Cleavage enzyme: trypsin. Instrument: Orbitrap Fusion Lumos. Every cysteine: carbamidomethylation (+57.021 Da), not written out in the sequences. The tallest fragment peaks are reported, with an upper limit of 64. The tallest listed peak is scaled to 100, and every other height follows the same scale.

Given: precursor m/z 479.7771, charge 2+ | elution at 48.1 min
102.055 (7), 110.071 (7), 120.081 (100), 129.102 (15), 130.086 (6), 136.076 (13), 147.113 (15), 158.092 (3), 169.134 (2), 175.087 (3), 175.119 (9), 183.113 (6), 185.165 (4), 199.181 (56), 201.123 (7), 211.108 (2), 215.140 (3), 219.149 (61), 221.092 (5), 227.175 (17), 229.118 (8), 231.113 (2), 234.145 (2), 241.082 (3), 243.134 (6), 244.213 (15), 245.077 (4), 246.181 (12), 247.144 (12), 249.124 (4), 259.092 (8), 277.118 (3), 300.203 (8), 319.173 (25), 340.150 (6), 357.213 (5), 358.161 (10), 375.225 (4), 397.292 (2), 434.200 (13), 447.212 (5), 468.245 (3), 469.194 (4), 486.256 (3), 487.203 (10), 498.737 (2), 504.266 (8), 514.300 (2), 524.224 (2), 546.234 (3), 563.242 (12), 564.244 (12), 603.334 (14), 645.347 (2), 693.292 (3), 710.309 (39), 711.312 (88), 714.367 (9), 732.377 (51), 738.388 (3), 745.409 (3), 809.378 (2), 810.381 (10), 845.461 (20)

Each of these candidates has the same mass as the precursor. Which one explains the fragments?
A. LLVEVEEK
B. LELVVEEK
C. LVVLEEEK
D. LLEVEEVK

D. Matched b and y ion counts: 5 for A, 5 for B, 2 for C and 8 for D.

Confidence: secure
Peaks accounted for: immonium E (102.055), y1-H2O (129.102), y1-NH3 (130.086), y1 (147.113), a2 (199.181), b2 (227.175), y2 (246.181), EVE-H2O internal (340.150), y3-H2O (357.213), EVE internal (358.161), y3 (375.225), y4-H2O (486.256), EVEE internal (487.203), y4 (504.266), y5 (603.334), y6-H2O (714.367), y6 (732.377), y7 (845.461)
Probable second peptide in the scan: FVFEDGSR (2+, m/z 478.73): y1 (175.119), b2 (247.144), y3 (319.173), y4 (434.200), y5 (563.242), y6 (710.309), y7 (809.378)